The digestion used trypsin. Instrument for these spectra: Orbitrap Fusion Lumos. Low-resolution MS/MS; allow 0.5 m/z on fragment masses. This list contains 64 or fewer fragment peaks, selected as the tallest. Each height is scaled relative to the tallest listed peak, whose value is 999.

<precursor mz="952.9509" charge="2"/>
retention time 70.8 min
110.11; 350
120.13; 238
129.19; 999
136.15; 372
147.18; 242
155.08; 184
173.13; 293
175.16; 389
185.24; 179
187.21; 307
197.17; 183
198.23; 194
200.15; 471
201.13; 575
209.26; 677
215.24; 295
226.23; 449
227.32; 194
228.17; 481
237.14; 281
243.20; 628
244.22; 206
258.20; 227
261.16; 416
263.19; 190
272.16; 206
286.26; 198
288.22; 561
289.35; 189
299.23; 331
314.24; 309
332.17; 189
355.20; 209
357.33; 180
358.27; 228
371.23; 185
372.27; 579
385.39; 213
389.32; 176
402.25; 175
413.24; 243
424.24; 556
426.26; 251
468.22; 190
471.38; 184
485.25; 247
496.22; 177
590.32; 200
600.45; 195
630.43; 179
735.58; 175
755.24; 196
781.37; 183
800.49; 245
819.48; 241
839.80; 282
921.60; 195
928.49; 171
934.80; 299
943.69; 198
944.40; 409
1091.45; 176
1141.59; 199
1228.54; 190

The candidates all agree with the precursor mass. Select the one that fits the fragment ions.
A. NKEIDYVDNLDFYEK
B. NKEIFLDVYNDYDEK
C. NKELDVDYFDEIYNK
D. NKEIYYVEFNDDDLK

Answer: C (NKELDVDYFDEIYNK). Totals of matched b and y ions: 7 for A, 4 for B, 10 for C and 4 for D.

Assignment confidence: 0.99
Peak labels: 120.13 is Imm-F, 129.19 is y1-H2O+, 136.15 is Imm-Y, 147.18 is y1+, 215.24 is a2+, 226.23 is b2-NH3+, 243.20 is b2+, 261.16 is y2+, 355.20 is b3-NH3+, 372.27 is b3+, 424.24 is y3+, 468.22 is b4-NH3+, 485.25 is b4+, 600.45 is b5+, 781.37 is y6+, 928.49 is y7+, 944.40 is parent-H2O++, 1091.45 is y8+